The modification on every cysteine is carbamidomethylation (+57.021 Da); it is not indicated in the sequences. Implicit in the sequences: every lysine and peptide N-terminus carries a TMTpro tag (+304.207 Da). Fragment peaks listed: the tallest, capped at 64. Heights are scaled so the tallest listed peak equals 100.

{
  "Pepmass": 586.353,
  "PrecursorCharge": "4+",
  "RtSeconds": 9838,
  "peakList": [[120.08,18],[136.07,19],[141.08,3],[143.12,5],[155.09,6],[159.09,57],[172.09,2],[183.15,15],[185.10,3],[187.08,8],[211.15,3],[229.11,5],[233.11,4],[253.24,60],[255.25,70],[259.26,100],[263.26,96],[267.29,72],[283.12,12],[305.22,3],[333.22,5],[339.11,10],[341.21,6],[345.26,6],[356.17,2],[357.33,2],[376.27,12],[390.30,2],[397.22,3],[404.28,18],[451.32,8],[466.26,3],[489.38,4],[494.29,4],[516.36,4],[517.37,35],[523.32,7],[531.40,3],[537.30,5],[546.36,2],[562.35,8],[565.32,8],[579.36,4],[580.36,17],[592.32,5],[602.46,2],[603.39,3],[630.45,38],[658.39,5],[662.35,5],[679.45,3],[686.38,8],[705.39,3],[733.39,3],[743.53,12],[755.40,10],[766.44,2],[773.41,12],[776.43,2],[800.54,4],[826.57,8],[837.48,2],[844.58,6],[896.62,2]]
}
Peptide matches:
  VILITPPPLGEAAWEK, confident
Molecular formula: C99[13C]14H182N20[15N]4O28
Monoisotopic mass: 2341.3906 Da
Backbone bonds with an ion: 9 of 15
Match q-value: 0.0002
Measured neutral mass: 2341.383 Da
Peak labels:
451.32 → y1
580.36 → y2
766.44 → y3
837.48 → y4
404.28 → b1
517.37 → b2
630.45 → b3
743.53 → b4
844.58 → b5
562.35 → y2-H2O
826.57 → b5-H2O
489.38 → a2
602.46 → a3
159.09 → immonium W

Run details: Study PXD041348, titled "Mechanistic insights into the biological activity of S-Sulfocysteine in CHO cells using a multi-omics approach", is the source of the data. Taxon: Cricetulus griseus. Experimental condition: run type: fraction series; strain: CHO-K1 GS; material: cells; extract: tryptic peptides, high pH reversed-phase fraction; fraction: fraction 4. The protease used was trypsin. What were the spectra measured on? timsTOF Pro.